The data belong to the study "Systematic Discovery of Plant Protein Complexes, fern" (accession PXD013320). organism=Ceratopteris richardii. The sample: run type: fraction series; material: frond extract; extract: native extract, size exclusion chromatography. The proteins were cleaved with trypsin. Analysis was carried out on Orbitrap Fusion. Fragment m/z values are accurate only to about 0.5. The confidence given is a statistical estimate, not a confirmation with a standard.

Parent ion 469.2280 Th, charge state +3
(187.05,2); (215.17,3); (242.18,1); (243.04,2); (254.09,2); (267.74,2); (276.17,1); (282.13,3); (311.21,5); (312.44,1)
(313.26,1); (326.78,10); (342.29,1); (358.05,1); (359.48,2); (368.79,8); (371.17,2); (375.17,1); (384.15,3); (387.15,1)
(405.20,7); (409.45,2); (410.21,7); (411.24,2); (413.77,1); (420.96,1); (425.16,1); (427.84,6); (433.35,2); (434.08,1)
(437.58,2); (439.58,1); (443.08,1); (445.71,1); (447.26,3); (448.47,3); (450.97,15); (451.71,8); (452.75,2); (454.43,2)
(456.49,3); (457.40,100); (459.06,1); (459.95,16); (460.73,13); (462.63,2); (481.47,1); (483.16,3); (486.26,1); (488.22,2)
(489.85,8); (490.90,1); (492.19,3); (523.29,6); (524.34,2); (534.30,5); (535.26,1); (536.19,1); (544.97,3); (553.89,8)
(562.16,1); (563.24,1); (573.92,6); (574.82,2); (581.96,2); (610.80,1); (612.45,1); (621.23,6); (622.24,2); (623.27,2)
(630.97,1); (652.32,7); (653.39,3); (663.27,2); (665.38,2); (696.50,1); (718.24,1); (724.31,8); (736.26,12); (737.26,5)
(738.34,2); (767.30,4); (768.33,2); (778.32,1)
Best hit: EGLKLEDSEEEK
How sure: 99%
Lower-ranked matches: none
Calculated mass: 1404.6620 Da
Error: +0.1 ppm
Bond coverage: 8 of 11
From protein: Histidine kinase/HSP90-like ATPase domain-containing protein (KP509_07G049900, A0A8T2U9T2)
Residues: 519-530
Species: Ceratopteris richardii
Measured neutral mass: 1404.662 Da
Order not fixed by the main ion series: E1-G2, E10-K12
Identified fragments: y3 = 405.20; y4 = 534.30; y5 = 621.23; y6 = 736.26; y6++ = 368.79; y7++ = 433.35; y8++ = 489.85; y9++ = 553.89; b2 = 187.05; b3-H2O = 282.13; b4-H2O = 410.21; b5-H2O = 523.29; b6-H2O = 652.32; b6-H2O++ = 326.78; b5-H2O isotope = 524.34; y4 isotope = 535.26; y5 isotope = 622.24; b6-H2O isotope = 653.39; y6 isotope = 737.26